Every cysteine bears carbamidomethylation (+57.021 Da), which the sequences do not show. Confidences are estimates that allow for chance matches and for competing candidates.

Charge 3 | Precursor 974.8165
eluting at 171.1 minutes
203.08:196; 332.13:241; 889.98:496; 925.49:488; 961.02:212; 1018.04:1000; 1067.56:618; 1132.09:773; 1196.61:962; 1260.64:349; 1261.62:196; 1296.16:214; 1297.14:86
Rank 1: MAEAQEEVNAAGFYQRPIAETSAVLAR (high, 90%)
PTMs: none
Elemental formula: C126H200N36O42S
Calculated mass: 2921.4342 Da
Mass error: -2.2 ppm
Matched intensity: 95%
Cleavages seen: 10 of 26
Protein: ATP-binding protein Uup (uup, Q88L06)
Position in protein: 596-622
Measured neutral mass: 2921.428 Da
Residues the ladder does not order: M1-A2, G12-R27
Assignments: y19^2 (1018.04), y22^2 (1196.61), y21^2 (1132.09), y20^2 (1067.56), y16^2 (889.98), y17^2 (925.49), y23^2 (1260.64), b3 (332.13), y24^2 (1296.16), y18^2 (961.02), b2 (203.08)

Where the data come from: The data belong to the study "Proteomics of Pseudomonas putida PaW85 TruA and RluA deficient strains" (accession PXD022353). The biological material was derived from Pseudomonas putida KT2440. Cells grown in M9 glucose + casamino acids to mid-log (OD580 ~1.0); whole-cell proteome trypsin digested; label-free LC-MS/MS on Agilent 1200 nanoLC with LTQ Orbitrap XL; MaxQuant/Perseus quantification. Conditions of this sample: strain: PaW85 (KT2440 isogenic); material: whole cells; genotype: wild type; medium: M9 glucose + casamino acids; time: mid-log phase. Protein cleavage by trypsin. These spectra were measured on LTQ Orbitrap XL.